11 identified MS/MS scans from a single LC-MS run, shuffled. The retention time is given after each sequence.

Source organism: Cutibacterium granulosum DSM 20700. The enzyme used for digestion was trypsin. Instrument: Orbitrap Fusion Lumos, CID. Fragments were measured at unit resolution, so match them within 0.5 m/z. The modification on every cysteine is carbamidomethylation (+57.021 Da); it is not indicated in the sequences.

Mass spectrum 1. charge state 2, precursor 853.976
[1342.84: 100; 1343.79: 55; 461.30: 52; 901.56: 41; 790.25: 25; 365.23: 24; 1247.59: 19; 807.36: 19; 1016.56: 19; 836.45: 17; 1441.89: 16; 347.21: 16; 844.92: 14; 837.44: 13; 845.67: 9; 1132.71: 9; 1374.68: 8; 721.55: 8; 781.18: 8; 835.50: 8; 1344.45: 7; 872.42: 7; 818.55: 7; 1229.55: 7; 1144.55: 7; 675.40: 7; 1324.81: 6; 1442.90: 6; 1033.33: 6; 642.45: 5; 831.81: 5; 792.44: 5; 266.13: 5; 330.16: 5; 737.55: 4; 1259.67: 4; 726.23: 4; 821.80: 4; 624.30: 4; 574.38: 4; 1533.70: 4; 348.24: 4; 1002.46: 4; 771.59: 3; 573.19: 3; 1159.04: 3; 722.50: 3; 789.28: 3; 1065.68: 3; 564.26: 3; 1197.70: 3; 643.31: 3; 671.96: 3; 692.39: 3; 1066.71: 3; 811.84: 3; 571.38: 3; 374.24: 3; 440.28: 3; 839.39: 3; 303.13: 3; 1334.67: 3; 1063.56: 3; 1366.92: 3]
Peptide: KHVPIFITEAMVGHK
Certainty: almost certain, 99%
Close rivals: nothing close
Peaks accounted for: y4 = 440.28, y5 = 571.38, y6 = 642.45, y7 = 771.59, y8 = 872.42, y10 = 1132.71, y12 = 1342.84, y12++ = 671.96, y13 = 1441.89, y13++ = 721.55, y14++ = 790.25, b3 = 365.23, b7 = 835.50, b9 = 1065.68, b12 = 1366.92, y6-H2O = 624.30, y12-H2O = 1324.81, b3-H2O = 347.21, b7-NH3 = 818.55, precursor-H2O++ = 844.92, y12 isotope = 1343.79, y13 isotope = 1442.90
Elution time: 33.6 minutes

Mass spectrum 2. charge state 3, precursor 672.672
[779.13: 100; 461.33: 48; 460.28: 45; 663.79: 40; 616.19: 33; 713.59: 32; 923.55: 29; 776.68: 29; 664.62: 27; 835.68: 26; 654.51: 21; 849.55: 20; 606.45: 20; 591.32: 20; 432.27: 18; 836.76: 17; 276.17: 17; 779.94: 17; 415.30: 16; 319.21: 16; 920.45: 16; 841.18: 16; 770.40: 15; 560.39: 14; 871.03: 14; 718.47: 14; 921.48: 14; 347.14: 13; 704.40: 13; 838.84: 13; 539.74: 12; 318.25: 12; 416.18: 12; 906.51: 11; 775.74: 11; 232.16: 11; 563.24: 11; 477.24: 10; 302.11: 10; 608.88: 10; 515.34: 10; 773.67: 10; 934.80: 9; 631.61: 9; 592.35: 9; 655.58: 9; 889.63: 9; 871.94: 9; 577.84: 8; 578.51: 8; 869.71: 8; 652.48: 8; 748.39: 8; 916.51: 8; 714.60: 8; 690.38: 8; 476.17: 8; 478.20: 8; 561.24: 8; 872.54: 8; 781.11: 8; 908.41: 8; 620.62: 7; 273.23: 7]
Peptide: FGAALMVDDAHGLGTVGATGR
Certainty: almost certain, 99%
Close rivals: nothing close
Peaks accounted for: y2 = 232.16, y5 = 461.33, y6 = 560.39, y8 = 718.47, y13++ = 606.45, y14++ = 663.79, y15++ = 713.59, y15+++ = 476.17, y16++ = 779.13, y17++ = 835.68, y18++ = 871.03, y19++ = 906.51, b3 = 276.17, b4 = 347.14, b5 = 460.28, b6 = 591.32, b7 = 690.38, b9 = 920.45, a4 = 319.21, a5 = 432.27, b6 isotope = 592.35
Elution time: 51.8 minutes

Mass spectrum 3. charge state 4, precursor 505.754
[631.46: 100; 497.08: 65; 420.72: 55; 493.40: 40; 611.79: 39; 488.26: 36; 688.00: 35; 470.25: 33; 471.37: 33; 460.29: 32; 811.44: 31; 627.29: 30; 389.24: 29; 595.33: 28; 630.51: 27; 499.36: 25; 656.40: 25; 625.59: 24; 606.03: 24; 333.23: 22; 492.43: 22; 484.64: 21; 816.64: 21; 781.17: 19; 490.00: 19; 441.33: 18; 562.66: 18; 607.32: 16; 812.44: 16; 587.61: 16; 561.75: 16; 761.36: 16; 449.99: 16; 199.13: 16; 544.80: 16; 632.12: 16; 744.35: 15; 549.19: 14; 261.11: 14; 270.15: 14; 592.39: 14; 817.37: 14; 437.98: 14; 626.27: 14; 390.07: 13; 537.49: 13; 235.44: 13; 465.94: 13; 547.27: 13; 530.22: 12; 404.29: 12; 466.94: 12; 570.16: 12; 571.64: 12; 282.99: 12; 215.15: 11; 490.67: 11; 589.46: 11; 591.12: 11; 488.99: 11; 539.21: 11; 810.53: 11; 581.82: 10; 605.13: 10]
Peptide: KMEASVDHTREEFATIR
Certainty: almost certain, 99%
Close rivals: nothing close
Peaks accounted for: y5 = 607.32, y9++ = 561.75, y10++ = 630.51, y10+++ = 420.72, y11++ = 688.00, y16+++ = 631.46, b5 = 547.27, b7 = 761.36, b8++ = 449.99, b5-NH3 = 530.22, b7-NH3 = 744.35, y3 or b3 = 389.24, y4 or b4 = 460.29, y13++ or b13++ = 781.17, y14++ or b14++ = 816.64
Elution time: 27.4 minutes

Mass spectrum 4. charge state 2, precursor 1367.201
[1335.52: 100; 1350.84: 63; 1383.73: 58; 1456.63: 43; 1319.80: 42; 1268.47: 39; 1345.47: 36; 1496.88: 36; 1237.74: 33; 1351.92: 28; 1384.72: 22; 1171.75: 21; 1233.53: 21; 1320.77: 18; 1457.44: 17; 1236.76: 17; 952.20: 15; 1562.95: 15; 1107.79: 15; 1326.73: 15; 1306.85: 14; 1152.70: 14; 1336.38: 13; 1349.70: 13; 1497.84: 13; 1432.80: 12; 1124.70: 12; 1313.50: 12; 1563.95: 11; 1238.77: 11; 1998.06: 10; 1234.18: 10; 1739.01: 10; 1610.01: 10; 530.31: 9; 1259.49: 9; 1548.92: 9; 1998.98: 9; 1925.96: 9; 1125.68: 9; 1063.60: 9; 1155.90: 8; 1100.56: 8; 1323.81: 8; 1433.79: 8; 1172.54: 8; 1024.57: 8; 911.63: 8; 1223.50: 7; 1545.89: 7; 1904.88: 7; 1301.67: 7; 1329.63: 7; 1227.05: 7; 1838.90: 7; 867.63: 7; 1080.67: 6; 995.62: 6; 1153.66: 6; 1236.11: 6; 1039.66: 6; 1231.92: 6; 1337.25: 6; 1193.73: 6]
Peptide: TPKPLAQMQEILPDAYEQLTATM[Oxidation]K
Certainty: almost certain, 99%
Close rivals: nothing close
Peaks accounted for: y9 = 1100.56, y10 = 1171.75, y12 = 1383.73, y13 = 1496.88, y14 = 1610.01, y15 = 1739.01, y17 = 1998.06, y18++ = 1063.60, y20++ = 1155.90, y22++ = 1268.47, b8 = 867.63, b9 = 995.62, b10 = 1124.70, b11 = 1237.74, b12 = 1350.84, b14 = 1562.95, b17 = 1925.96, b10-NH3 = 1107.79, b14-NH3 = 1545.89, b10 isotope = 1125.68, b11 isotope = 1238.77, b12 isotope = 1351.92, y12 isotope = 1384.72, y13 isotope = 1497.84, b14 isotope = 1563.95, y17 isotope = 1998.98
Elution time: 67.7 minutes

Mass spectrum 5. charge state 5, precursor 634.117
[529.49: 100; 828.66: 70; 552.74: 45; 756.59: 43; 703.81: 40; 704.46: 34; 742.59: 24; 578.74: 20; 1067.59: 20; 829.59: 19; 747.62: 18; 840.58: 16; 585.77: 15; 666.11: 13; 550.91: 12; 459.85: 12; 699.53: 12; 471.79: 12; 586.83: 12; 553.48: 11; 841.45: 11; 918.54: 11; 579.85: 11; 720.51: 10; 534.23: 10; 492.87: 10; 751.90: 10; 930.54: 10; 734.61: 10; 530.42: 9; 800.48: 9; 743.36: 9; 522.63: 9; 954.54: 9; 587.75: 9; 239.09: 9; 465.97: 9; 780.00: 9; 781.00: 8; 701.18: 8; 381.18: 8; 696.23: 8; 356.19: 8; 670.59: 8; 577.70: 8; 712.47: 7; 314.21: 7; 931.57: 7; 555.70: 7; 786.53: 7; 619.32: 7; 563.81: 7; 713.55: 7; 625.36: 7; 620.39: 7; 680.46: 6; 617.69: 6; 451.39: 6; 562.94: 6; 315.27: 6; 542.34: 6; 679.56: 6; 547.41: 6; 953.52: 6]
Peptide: [Gln->pyro-Glu]-QMLPSRPHIDDTHPGTIDDDRWLQLAR
Certainty: almost certain, 99%
Close rivals: nothing close
Peaks accounted for: y6 = 786.53, y7++ = 471.79, y8++ = 529.49, y13++ = 780.00, y14++ = 828.66, y14+++ = 552.74, b3 = 356.19, b6 = 696.23, b8 = 930.54, b8++ = 465.97, b13++ = 756.59, b19+++ = 704.46, b8 isotope = 931.57
Elution time: 57.7 minutes

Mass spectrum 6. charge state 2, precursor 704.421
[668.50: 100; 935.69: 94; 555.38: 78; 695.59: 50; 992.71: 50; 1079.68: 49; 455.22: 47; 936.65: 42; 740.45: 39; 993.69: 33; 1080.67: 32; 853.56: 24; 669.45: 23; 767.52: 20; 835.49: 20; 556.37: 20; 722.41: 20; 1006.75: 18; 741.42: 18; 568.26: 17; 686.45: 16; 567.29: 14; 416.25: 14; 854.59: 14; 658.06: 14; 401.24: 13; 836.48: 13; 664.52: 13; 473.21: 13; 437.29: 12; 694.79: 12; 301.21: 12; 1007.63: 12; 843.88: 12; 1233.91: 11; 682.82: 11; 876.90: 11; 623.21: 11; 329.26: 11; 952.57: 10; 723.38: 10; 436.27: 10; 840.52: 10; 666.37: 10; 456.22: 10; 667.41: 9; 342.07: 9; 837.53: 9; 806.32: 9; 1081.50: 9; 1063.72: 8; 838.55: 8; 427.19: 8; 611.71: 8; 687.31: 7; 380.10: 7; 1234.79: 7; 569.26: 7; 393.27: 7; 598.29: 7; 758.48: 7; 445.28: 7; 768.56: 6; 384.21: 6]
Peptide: TGGLSGPAVLPIAVR
Certainty: almost certain, 99%
Close rivals: nothing close
Peaks accounted for: y5 = 555.38, y6 = 668.50, y7 = 767.52, y7++ = 384.21, y9 = 935.69, y10 = 992.71, y11 = 1079.68, b4 = 329.26, b5 = 416.25, b6 = 473.21, b9 = 740.45, b10 = 853.56, b12 = 1063.72, b14 = 1233.91, b6-H2O = 455.22, b9-H2O = 722.41, b10-H2O = 835.49, a4 = 301.21, a6 = 445.28, precursor-H2O++ = 695.59, b6-H2O isotope = 456.22, y5 isotope = 556.37, y6 isotope = 669.45, b9-H2O isotope = 723.38, b9 isotope = 741.42, y7 isotope = 768.56, b10-H2O isotope = 836.48, b10 isotope = 854.59, y9 isotope = 936.65, y10 isotope = 993.69, y11 isotope = 1080.67, b14 isotope = 1234.79
Elution time: 56.7 minutes

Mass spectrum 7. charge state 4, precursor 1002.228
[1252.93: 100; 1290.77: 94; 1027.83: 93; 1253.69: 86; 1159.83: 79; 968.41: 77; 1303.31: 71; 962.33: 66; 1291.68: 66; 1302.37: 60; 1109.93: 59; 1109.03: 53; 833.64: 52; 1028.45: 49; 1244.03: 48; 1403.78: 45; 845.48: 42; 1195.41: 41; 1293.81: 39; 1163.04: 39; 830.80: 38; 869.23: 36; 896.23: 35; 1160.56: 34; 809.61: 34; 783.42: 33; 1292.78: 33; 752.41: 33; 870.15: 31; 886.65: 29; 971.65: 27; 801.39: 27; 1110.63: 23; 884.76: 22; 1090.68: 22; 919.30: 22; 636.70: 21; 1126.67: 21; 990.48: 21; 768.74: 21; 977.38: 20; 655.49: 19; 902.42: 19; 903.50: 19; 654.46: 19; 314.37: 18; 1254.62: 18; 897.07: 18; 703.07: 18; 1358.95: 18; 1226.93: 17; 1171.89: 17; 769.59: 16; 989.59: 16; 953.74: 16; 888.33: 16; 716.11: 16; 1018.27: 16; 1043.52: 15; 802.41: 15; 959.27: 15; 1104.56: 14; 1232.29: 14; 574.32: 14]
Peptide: TVLTSGLETSDGEIVDATYMSVAELDDFYAHTLDQAK
Certainty: almost certain, 99%
Close rivals: nothing close
Peaks accounted for: y5 = 574.32, y14++ = 833.64, y18++ = 1027.83, y19++ = 1109.03, y20++ = 1159.83, y21++ = 1195.41, y22++ = 1252.93, y23++ = 1302.37, y24++ = 1358.95, b3 = 314.37, b8 = 801.39, b9 = 902.42, b10 = 989.59, b11 = 1104.56, b13 = 1290.77, b14 = 1403.78, b19++ = 977.38, b7-H2O = 654.46, b8-H2O = 783.42, b10-H2O = 971.65, b18-H2O++ = 886.65, b22-H2O++ = 1126.67, y26+++ or b19-H2O++ = 968.41, b8 isotope = 802.41, b13 isotope = 1291.68
Elution time: 79.6 minutes

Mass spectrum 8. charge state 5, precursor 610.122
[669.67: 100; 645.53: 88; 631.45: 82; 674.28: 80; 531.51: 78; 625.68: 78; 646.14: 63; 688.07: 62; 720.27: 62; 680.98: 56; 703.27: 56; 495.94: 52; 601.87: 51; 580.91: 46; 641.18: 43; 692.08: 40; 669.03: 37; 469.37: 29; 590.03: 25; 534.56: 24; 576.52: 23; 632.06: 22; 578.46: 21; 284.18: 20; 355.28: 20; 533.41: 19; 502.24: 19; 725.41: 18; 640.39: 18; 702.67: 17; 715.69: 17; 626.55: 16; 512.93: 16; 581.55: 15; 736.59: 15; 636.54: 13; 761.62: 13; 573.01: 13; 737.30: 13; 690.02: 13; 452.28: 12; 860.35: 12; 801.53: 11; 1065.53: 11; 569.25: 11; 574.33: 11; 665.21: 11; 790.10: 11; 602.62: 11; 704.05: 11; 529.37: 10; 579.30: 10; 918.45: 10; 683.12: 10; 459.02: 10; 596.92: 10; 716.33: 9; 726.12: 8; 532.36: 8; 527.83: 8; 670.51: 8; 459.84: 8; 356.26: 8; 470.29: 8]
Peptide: GIIANPNCTTMAAMPVLKPLHDEAGLRR
Certainty: almost certain, 99%
Close rivals: nothing close
Peaks accounted for: y16+++ = 601.87, y17+++ = 625.68, y18+++ = 669.03, y20+++ = 736.59, y21+++ = 790.10, y23+++ = 860.35, b3 = 284.18, b4 = 355.28, b5 = 469.37, b5-NH3 = 452.28, b5 isotope = 470.29
Elution time: 51.4 minutes

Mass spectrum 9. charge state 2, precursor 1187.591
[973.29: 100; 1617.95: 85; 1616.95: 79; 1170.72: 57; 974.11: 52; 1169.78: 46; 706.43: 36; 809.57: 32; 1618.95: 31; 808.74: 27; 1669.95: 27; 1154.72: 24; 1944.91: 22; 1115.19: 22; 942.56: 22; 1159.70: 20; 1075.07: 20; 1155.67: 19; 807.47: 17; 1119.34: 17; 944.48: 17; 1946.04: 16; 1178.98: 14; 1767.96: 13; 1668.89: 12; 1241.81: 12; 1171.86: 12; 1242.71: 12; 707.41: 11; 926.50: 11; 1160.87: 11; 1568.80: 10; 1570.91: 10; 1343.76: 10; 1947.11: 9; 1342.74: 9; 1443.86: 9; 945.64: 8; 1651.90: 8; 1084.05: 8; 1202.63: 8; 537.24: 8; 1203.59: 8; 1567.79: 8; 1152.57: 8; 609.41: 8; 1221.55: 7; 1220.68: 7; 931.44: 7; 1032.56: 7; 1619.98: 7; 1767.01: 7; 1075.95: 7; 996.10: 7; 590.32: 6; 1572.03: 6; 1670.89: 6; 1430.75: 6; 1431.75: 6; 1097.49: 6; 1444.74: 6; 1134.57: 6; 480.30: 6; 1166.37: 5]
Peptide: HAQGTICYTTSPIHTPESFVK
Certainty: highly likely, 90%
Close rivals: nothing close
Peaks accounted for: y4 = 480.30, y5 = 609.41, y6 = 706.43, y7 = 807.47, y8 = 944.48, y10 = 1154.72, y11 = 1241.81, y12 = 1342.74, y13 = 1443.86, y15 = 1767.01, y20++ = 1119.34, b8 = 931.44, b9 = 1032.56, b11 = 1220.68, b13 = 1430.75, b14 = 1567.79, b15 = 1668.89, y8-H2O = 926.50, b6-H2O = 590.32, b11-H2O = 1202.63, y6 isotope = 707.41, y8 isotope = 945.64, y10 isotope = 1155.67, y11 isotope = 1242.71, b13 isotope = 1431.75, y13 isotope = 1444.74
Elution time: 39.7 minutes

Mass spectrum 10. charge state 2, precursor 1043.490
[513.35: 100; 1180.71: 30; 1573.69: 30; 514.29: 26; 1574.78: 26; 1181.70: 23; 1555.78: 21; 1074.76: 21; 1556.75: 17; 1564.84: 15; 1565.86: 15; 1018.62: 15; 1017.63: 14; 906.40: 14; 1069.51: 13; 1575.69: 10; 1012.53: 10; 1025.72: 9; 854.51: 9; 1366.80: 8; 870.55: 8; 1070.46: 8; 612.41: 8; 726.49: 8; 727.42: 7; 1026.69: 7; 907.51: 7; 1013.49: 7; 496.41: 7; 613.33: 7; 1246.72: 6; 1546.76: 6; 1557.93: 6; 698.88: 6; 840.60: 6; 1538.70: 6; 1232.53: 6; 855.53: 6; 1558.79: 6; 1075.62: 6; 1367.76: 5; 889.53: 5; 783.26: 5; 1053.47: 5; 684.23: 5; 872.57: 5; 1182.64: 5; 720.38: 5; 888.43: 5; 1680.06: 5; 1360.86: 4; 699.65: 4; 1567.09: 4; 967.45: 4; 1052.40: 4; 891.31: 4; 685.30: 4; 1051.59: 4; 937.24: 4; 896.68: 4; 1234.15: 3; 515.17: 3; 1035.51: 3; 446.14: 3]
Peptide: ENYDPTWYYQNVPGLAR
Certainty: almost certain, 99%
Close rivals: nothing close
Peaks accounted for: y5 = 513.35, y6 = 612.41, y7 = 726.49, y8 = 854.51, y9 = 1017.63, y10 = 1180.71, y11 = 1366.80, y13 = 1564.84, y14++ = 840.60, b6 = 720.38, b7 = 906.40, b8 = 1069.51, b9 = 1232.53, b12 = 1573.69, y5-NH3 = 496.41, y13-H2O = 1546.76, b7-H2O = 888.43, b7-NH3 = 889.53, b8-H2O = 1051.59, b8-NH3 = 1052.40, b12-H2O = 1555.78, y5 isotope = 514.29, y8 isotope = 855.53, b7 isotope = 907.51, b8 isotope = 1070.46, y10 isotope = 1181.70, y11 isotope = 1367.76, b12-H2O isotope = 1556.75, y13 isotope = 1565.86, b12 isotope = 1574.78
Elution time: 65.3 minutes

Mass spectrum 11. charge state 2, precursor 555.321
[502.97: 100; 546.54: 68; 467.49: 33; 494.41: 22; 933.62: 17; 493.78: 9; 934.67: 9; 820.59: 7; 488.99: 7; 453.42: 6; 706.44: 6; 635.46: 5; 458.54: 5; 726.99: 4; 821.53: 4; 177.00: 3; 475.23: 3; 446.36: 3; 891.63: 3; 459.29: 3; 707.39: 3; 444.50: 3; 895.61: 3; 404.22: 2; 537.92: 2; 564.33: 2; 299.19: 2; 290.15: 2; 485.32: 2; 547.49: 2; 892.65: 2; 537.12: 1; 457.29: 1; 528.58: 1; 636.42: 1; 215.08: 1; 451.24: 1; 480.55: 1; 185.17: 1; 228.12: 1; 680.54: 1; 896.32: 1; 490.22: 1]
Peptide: TLVHLAANLAS
Certainty: almost certain, 99%
Close rivals: nothing close
Peaks accounted for: y2 = 177.00, y3 = 290.15, y4 = 404.22, y5 = 475.23, y9 = 895.61, b5 = 564.33, b6 = 635.46, b7 = 706.44, b8 = 820.59, b9 = 933.62, b9++ = 467.49, b10++ = 502.97, b10-H2O++ = 493.78, b6 isotope = 636.42, b7 isotope = 707.39, b8 isotope = 821.53, b9 isotope = 934.67
Elution time: 46.2 minutes